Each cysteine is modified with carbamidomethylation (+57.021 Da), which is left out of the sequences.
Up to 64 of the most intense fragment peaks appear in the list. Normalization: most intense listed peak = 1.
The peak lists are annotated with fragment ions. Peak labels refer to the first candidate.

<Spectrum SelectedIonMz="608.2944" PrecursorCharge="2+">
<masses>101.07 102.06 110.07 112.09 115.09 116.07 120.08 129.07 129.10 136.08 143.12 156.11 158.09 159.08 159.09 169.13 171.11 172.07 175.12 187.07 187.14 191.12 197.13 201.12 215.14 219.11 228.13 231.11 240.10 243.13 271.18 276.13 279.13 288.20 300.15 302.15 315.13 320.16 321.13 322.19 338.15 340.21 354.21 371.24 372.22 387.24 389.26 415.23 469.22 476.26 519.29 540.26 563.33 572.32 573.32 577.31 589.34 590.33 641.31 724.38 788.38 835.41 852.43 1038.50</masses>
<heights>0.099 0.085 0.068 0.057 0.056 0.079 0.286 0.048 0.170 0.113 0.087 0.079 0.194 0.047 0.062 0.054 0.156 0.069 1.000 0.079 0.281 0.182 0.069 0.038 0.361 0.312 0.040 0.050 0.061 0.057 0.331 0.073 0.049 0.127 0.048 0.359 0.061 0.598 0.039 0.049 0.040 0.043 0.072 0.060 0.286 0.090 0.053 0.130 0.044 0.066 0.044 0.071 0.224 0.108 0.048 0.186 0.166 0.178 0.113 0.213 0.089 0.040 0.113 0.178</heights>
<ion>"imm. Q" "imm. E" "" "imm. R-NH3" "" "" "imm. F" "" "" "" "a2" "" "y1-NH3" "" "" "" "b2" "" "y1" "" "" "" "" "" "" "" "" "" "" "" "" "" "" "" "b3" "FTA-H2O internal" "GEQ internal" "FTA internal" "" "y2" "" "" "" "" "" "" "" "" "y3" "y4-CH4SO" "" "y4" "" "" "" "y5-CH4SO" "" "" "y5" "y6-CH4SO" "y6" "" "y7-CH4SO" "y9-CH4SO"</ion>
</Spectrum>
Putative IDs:
#1 IGEQFTAM[Oxidation]FR (confidence 99%)
Modified residues: oxidation on M8 | Elemental formula: C54H82N14O16S | Mass error: -0.9 ppm | Cleavages seen: 8 of 9 | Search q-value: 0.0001 | Observed mass: 1214.574 Da | Residues the ladder does not order: I1-G2

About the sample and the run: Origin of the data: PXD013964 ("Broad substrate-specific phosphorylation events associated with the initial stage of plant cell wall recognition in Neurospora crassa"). Organism(s): Neurospora crassa. Sample details: strain: FGSC 2489; genotype: wild type; medium: Vogel's salts, pre-grown on 2% sucrose; treatment: glucomannodextrins; dose: 2 mM; time: 2 minute. Proteins were digested with trypsin. MS instrument: Q Exactive.